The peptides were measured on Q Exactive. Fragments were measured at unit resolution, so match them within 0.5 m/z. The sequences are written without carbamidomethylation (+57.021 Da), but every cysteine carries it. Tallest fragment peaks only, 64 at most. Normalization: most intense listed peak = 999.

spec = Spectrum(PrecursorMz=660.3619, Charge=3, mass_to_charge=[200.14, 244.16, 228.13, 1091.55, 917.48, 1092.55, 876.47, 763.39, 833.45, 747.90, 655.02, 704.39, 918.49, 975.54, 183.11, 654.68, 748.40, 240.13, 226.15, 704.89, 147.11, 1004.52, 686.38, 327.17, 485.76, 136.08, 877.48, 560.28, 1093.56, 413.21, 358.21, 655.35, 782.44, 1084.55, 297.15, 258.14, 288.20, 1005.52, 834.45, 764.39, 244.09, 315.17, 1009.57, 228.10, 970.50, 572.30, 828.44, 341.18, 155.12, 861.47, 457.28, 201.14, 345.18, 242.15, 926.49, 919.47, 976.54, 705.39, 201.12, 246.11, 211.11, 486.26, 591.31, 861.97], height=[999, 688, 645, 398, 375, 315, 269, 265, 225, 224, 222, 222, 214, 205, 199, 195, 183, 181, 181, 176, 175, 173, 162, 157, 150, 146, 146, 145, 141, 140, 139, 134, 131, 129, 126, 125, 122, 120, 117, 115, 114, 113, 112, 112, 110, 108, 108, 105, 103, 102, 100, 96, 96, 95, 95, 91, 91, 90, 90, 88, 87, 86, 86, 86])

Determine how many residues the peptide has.
17 amino acid residues.

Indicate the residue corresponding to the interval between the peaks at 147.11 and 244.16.
That is a gap of 97.05, so it matches proline (P) (residue mass 97.05).

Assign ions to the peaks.
y1+ = 147.11, y2+ = 244.16, y15++ = 876.47, y16++ = 926.49, b2+ = 228.13, b3+ = 327.17, b7+ = 782.44, b13++ = 747.90, b16++ = 917.48, y2-H2O+ = 226.15, b2-NH3+ = 211.11, a2+ = 200.14

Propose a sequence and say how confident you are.
* KVVVVEQNGS(ph)FQVKIPK	99%